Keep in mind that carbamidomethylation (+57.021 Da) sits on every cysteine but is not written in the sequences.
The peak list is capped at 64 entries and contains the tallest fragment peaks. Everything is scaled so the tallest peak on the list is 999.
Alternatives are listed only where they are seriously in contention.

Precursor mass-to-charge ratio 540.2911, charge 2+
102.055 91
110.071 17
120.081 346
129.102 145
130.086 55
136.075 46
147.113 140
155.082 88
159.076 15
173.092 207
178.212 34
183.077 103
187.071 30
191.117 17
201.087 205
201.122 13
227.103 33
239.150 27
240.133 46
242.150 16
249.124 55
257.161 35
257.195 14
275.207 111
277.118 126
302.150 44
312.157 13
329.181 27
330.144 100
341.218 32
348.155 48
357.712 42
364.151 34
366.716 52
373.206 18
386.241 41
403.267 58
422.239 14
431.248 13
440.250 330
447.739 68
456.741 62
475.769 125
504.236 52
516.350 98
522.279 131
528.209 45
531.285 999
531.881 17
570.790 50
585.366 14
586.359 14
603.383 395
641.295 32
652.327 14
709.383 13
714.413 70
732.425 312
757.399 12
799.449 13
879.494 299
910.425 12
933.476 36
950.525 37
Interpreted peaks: 147.113 is y1, 275.207 is y2, 403.267 is y3, 516.350 is y4, 603.383 is y5, 732.425 is y6, 366.716 is y6 2+, 879.494 is y7, 440.250 is y7 2+, 950.525 is y8, 475.769 is y8 2+, 201.087 is b2, 348.155 is b3, 933.476 is b8, 129.102 is y1-H2O, 130.086 is y1-NH3, 257.195 is y2-H2O, 386.241 is y3-NH3, 585.366 is y5-H2O, 586.359 is y5-NH3, 714.413 is y6-H2O, 357.712 is y6-H2O 2+, 431.248 is y7-H2O 2+, 183.077 is b2-H2O, 330.144 is b3-H2O, 102.055 is a1, 173.092 is a2, 531.285 is prec-H2O 2+, 201.122 is internal-SL, 242.150 is internal-LQ, 249.124 is internal-FE-CO, 257.161 is internal-QK, 277.118 is internal-FE, 329.181 is internal-SLQ, 364.151 is internal-FES, 120.081 is imm(F)
Sequences that fit:
* EAFESLQKK | 0.99
PTMs: none
Elemental formula: C48H78N12O16
Share of listed intensity explained: 83%
Termini: one end was not made by the enzyme

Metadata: Run on Orbitrap Fusion ETD, fragmented with HCD. The peptides are synthetic standards.